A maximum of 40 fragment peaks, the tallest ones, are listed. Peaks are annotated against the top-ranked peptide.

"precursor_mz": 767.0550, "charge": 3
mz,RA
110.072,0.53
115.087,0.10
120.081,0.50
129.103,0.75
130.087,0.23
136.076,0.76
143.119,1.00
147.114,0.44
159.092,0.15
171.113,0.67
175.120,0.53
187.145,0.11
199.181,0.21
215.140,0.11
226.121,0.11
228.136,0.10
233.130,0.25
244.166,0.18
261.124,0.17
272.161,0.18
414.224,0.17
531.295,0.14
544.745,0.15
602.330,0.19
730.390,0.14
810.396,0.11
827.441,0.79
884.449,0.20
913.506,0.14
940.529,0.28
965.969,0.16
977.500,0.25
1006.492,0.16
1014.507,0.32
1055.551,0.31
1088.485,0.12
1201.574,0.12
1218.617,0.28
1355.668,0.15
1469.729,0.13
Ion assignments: 110.07 -> immonium H, 136.08 -> immonium Y, 143.12 -> a2, 171.11 -> b2, 175.12 -> y1, 187.15 -> IT-28 internal, 215.14 -> IT internal, 226.12 -> PQ internal, 228.14 -> NL internal, 233.13 -> PY-28 internal, 244.17 -> a3, 261.12 -> PY internal, 272.16 -> b3, 414.22 -> y7^2, 531.30 -> y4, 602.33 -> y5, 730.39 -> y6, 827.44 -> y7, 884.45 -> y15^2, 940.53 -> y8, 965.97 -> y16^2, 1014.51 -> y17^2, 1055.55 -> y9, 1201.57 -> y10-17, 1218.62 -> y10, 1355.67 -> y11, 1469.73 -> y12
Call: GITPYANLNHYDLPQALQDR (very strong, 99%)
Theoretical neutral mass: 2298.1393 Da | Precursor mass error: +1.7 ppm | Cleavages seen: 14 of 19 | Residues whose order the peaks leave open: G1-I2, A6-L8, L17-D19

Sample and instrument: The peptides result from digestion with trypsin. Fragment ions were generated by HCD.